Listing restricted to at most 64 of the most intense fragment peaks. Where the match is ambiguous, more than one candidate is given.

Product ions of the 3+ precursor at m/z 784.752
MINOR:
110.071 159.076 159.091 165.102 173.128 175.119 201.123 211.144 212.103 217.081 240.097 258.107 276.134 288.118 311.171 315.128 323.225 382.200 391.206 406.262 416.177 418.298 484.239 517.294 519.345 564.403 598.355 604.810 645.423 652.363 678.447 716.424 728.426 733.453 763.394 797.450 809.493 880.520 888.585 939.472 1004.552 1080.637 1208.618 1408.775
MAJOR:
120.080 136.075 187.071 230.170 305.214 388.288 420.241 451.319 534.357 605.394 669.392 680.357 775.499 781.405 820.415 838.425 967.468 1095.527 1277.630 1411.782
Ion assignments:
- y1, 451.319
- y2, 598.355
- y3, 669.392
- y4, 797.450
- b1, 420.241
- b2, 517.294
- b3, 680.357
- b4, 781.405
- b5, 838.425
- b6, 967.468
- b7, 1095.527
- b8, 1208.618
- y2-CH4SO, 534.357
- y3-CH4SO, 605.394
- y4-CH4SO, 733.453
- y5-CH4SO, 880.520
- y7-CH4SO, 1080.637
- b4-H2O, 763.394
- b5-H2O, 820.415
- b9-H2O, 1277.630
- a3, 652.363
- a6, 939.472
- internal TG, 159.076
- internal IS-CO, 173.128
- internal GE, 187.071
- internal IS, 201.123
- internal EQ-H2O, 240.097
- internal EQ, 258.107
- internal FQ, 276.134
- internal TGE, 288.118
- internal GEQ, 315.128
- internal TGEQ, 416.177
- immonium F, 120.080
- immonium Y, 136.075
- whole tag, 305.214
Candidate sequences:
- [TMTpro]-DPYTGEQISLFQAM[Oxidation]K[TMTpro] [firm]
Modified residues: a TMTpro tag on the N-terminus, oxidation on M14 and a TMTpro tag on K15; Explained intensity: 71%; Bonds covered: 12 of 14; Protein's organism: Mus musculus; Measured neutral mass: 2351.234 Da; Residues whose order the peaks leave open: S9-F11

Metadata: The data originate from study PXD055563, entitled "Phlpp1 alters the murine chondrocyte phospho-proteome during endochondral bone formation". Sample from Mus musculus. Sample details: material: chondrocytes; extract: total protein (unenriched); fraction: 06. Proteolytic enzyme: trypsin. Instrument: Orbitrap Fusion Lumos.